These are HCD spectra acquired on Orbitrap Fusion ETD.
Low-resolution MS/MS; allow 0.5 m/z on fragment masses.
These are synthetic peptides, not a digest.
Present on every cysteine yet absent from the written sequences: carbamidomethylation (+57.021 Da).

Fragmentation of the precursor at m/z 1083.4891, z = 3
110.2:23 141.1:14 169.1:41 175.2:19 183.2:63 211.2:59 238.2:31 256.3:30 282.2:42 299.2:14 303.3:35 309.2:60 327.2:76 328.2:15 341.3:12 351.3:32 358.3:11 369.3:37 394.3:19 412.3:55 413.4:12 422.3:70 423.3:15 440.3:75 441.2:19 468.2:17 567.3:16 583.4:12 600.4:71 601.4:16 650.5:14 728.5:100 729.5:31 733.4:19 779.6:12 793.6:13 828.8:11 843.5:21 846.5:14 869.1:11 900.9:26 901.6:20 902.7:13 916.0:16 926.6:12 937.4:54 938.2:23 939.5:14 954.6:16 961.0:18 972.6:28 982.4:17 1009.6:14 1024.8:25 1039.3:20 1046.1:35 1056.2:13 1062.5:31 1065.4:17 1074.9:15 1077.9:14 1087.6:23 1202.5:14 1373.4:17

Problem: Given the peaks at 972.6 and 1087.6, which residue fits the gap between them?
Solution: A residue mass of 115.0, that of aspartate (D), matches the observed gap of 115.0.

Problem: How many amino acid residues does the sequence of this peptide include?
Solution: Number of residues: 30.

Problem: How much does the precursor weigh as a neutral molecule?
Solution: A neutral mass of 3247.445 Da follows from (m/z − 1.00728) × 3.

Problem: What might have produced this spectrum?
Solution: LPASAPLFM(+15.99)LDLYHAM(+15.99)AGDDDEDGAPAEQR
Probability: 0.99

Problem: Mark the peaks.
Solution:
m/z 175.2: y1
m/z 303.3: y2
m/z 600.4: y5
m/z 728.5: y7
m/z 843.5: y8
m/z 972.6: y9
m/z 1087.6: y10
m/z 1202.5: y11
m/z 900.9: y17²⁺
m/z 982.4: y18²⁺
m/z 1039.3: y19²⁺
m/z 937.4: y25³⁺
m/z 961.0: y26³⁺
m/z 1046.1: y29³⁺
m/z 211.2: b2
m/z 282.2: b3
m/z 369.3: b4
m/z 440.3: b5
m/z 650.5: b7
m/z 793.6: b14²⁺
m/z 583.4: y5-NH3
m/z 351.3: b4-H2O
m/z 779.6: b8-H2O
m/z 926.6: b9-H2O
m/z 183.2: a2
m/z 341.3: a4
m/z 412.3: a5
m/z 422.3: b5-H2O or y8²⁺
m/z 1077.9: p-H2O³⁺
m/z 110.2: imm H
m/z 441.2: b5+i
m/z 601.4: y5+i
m/z 729.5: y7+i

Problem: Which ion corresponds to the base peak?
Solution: m/z 728.5 is due to y7, that is, the last 7 residues (GAPAEQR), charge 1+.